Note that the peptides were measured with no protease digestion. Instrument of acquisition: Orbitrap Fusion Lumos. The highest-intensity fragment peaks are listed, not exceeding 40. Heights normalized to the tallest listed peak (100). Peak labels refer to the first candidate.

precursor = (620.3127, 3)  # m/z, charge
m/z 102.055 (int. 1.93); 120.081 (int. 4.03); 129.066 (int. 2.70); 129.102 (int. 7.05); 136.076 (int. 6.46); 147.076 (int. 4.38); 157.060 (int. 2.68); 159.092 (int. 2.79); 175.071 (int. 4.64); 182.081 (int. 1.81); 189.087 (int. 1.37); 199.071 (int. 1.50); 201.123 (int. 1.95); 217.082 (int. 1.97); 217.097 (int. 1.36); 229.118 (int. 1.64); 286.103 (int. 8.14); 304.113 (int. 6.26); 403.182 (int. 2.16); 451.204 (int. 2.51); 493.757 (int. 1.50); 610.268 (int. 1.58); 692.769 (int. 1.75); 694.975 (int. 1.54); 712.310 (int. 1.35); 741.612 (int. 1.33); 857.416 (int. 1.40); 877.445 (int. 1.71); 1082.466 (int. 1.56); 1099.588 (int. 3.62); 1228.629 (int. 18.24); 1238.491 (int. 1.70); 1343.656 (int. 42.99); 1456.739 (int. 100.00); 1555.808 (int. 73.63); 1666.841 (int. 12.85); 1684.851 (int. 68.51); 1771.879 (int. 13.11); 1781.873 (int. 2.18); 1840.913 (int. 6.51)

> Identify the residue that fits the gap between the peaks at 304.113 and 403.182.
Here the gap is 99.069, a match for valine (V) with its residue mass of 99.068.

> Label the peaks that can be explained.
102.055  imm. E
136.076  imm. Y
147.076  a2
157.060  b2-H2O
175.071  b2
182.081  y1
189.087  SE-CO internal
199.071  SE-H2O internal
201.123  VT internal
217.082  SE internal
229.118  EV internal
286.103  b3-H2O
304.113  b3
403.182  b4
493.757  y7(2+)
877.445  y14-H2O(2+)
1099.588  y8
1228.629  y9
1343.656  y10
1456.739  y11
1555.808  y12
1666.841  y13-H2O
1684.851  y13
1771.879  y14

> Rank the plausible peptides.
SSEVLDELYRVTREY (confidence 0.99)

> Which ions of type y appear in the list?
y1, y7, y8, y9, y10, y11, y12, y13 and y14.

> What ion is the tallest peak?
m/z 1456.739 is due to y11, that is, the last 11 residues (LDELYRVTREY), charge 1+.

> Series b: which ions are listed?
b2, b3 and b4.